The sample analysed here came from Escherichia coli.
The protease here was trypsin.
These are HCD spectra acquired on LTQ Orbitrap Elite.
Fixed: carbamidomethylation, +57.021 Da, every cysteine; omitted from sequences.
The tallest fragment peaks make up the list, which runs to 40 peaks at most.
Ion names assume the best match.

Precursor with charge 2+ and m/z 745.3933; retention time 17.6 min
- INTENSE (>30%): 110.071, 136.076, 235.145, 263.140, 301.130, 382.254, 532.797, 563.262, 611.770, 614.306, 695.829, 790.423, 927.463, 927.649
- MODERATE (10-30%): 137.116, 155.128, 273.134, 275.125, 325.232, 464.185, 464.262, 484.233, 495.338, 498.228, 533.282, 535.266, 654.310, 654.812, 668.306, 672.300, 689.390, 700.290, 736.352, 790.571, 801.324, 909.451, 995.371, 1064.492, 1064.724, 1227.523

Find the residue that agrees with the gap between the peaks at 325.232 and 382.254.
The spacing comes out at 57.022. That corresponds to glycine (G), residue mass 57.021.

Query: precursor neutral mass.
1488.772 Da [(m/z − 1.00728) × 2].

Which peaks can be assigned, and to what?
155.128 (y1 +K(+8)) | 325.232 (y3 +GI) | 382.254 (y4 +G) | 495.338 (y5 +I) | 464.262 (y9 2+) | 532.797 (y10 2+ +H) | 263.140 (b2 +VY) | 563.262 (b4 +YH) | 498.228 (b8 2+) | 137.116 (y1-H2O) | 235.145 (a2) | 535.266 (a4) | 273.134 (internal YH-CO) | 275.125 (internal HH) | 301.130 (internal YH) | 464.185 (internal YYH) | 110.071 (imm. H) | 136.076 (imm. Y)

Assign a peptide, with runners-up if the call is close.
VYYHHTGHIGGIK(+8), probability 99%